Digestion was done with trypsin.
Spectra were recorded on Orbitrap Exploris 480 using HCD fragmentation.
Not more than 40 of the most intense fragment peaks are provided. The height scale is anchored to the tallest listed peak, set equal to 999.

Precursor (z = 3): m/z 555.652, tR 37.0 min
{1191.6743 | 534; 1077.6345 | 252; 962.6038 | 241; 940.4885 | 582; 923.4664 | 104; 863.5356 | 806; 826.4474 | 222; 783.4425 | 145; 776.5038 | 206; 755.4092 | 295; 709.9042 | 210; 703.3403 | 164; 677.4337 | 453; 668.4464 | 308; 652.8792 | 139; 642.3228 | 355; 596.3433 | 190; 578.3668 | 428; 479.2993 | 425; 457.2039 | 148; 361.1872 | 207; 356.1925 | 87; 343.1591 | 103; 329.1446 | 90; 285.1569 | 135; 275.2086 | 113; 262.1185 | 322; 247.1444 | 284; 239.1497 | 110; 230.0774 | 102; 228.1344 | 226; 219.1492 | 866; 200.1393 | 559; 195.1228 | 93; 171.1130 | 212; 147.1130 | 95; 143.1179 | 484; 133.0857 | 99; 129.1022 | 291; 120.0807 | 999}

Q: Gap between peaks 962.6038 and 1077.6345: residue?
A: The residue mass of aspartate (D) is 115.0269, which matches the gap of 115.0307.

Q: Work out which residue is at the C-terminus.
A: K = lysine.

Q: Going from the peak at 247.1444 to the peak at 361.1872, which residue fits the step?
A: The gap equals 114.0428 and corresponds to asparagine (N), which has a residue mass of 114.0429.

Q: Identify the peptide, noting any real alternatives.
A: VFNINDVSVVVGFKK (almost certain, 99%)

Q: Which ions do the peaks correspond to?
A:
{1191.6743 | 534 y11; 1077.6345 | 252 y10; 962.6038 | 241 y9; 940.4885 | 582 none; 923.4664 | 104 none; 863.5356 | 806 y8; 826.4474 | 222 none; 783.4425 | 145 y14²⁺; 776.5038 | 206 y7; 755.4092 | 295 none; 709.9042 | 210 y13²⁺; 703.3403 | 164 b6; 677.4337 | 453 y6; 668.4464 | 308 none; 652.8792 | 139 y12²⁺; 642.3228 | 355 none; 596.3433 | 190 y11²⁺; 578.3668 | 428 y5; 479.2993 | 425 y4; 457.2039 | 148 NIND internal; 361.1872 | 207 b3; 356.1925 | 87 none; 343.1591 | 103 IND internal; 329.1446 | 90 NDV internal; 285.1569 | 135 none; 275.2086 | 113 y2; 262.1185 | 322 FN internal; 247.1444 | 284 b2; 239.1497 | 110 none; 230.0774 | 102 ND internal; 228.1344 | 226 NI internal; 219.1492 | 866 a2; 200.1393 | 559 NI-CO internal; 195.1228 | 93 none; 171.1130 | 212 none; 147.1130 | 95 y1; 143.1179 | 484 none; 133.0857 | 99 none; 129.1022 | 291 y1-H2O; 120.0807 | 999 F immonium}
Apparently also in the isolation window: AVNALSNFFK (2+), giving 171.11 -> b2; 285.16 -> b3; 356.19 -> b4; 642.32 -> y5; 755.41 -> y6; 826.45 -> y7; 940.49 -> y8